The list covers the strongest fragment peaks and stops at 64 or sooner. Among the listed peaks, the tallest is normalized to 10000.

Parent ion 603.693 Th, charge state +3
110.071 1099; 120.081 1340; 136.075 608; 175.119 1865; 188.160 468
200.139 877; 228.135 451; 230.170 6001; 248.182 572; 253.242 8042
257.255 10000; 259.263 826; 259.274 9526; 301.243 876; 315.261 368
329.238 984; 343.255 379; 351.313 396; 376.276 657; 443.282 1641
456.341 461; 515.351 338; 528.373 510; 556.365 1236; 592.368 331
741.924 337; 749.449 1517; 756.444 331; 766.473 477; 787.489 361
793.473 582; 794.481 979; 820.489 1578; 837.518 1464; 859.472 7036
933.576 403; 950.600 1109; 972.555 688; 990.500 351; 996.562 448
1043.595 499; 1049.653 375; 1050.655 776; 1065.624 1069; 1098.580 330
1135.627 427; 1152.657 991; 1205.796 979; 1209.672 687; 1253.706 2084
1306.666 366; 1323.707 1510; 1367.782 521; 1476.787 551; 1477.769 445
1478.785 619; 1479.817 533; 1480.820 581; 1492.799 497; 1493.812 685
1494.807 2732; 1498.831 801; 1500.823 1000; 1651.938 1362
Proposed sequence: [TMT6plex]-VNLTSDIAFSK[TMT6plex]R - 0.99
Theoretical neutral mass: 1808.0562 Da
Matched intensity: 40%
Cleavages seen: 9 of 11
Protein match: Large ribosomal subunit protein eL22 (MGAL_10B090182, A0A8B6F9E7)
Residues: 75-86
Protein's organism: Mytilus galloprovincialis
Peaks accounted for: {"y(1)+": 175.119, "y(4)+": 766.473, "y(5)+": 837.518, "y(6)+": 950.600, "y(7)+": 1065.624, "y(8)+": 1152.657, "y(9)+": 1253.706, "y(11)+": 1480.820, "b(1)+": 329.238, "b(2)+": 443.282, "b(3)+": 556.365, "b(6)+": 859.472, "b(7)+": 972.555, "b(8)+": 1043.595, "y(2)-NH3+": 515.351, "y(4)-NH3+": 749.449, "y(5)-NH3+": 820.489, "y(6)-NH3+": 933.576, "y(8)-NH3+": 1135.627, "a(1)+": 301.243, "a(3)+": 528.373, "internal-FSK[TMT6plex]": 592.368, "imm F": 120.081, "tag ion": 230.170}

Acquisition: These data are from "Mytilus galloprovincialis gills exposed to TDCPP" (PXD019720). Taxon: Mytilus galloprovincialis. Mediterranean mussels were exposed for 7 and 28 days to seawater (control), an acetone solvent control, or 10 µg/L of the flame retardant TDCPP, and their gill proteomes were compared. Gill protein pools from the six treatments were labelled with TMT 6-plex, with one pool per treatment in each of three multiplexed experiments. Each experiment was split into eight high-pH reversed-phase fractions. Recorded for this sample: run type: fraction series; material: gills; mixed conditions: control, solvent control (acetone) and TDCPP 10 µg/L at 7 and 28 days; extract: high pH reversed-phase peptide fraction; fraction: fraction 7. Protease used: trypsin. The instrument used was LTQ Orbitrap Elite.